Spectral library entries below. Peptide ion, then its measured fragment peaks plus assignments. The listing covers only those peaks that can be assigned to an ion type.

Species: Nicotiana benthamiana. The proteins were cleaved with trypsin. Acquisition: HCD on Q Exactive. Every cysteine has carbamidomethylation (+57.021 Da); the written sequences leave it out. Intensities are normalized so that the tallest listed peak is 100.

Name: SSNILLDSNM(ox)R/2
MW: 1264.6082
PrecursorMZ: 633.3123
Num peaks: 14
200.140 27 internal NI-28
228.134 24 internal NI
289.114 62 b3
374.203 34 a4
402.198 47 b4
459.233 19 y4-64
515.280 21 b5
523.232 25 y4
574.262 18 y5-64
638.257 45 y5
687.339 55 y6-64
751.344 75 y6
800.429 100 y7-64
864.423 84 y7
Posterior probability: 99%